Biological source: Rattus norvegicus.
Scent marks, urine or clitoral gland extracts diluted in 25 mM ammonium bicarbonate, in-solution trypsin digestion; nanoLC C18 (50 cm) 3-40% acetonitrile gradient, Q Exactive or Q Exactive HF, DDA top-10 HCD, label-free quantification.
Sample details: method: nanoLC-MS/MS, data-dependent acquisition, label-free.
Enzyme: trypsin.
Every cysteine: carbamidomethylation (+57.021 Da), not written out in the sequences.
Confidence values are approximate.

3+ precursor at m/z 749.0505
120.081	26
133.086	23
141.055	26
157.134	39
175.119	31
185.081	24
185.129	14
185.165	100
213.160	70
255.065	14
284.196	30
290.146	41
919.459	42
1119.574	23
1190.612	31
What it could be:
  VIALEDGDLEATVTVWKDDR - probable, 90%
Mods: none
Bonds covered: 7 of 19
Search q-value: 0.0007
Source protein: Lipocalin 13 (Obp2a, A6JTA2)
Observed mass: 2244.130 Da
Order taken from the database: V1-I2, L4-E10, T12-V13, T14-D18
Peak annotations: 157.134 -> internal IA-CO, 175.119 -> y1, 185.129 -> internal IA, 185.165 -> a2, 213.160 -> b2, 284.196 -> b3, 290.146 -> y2, 919.459 -> y7, 1119.574 -> y9, 1190.612 -> y10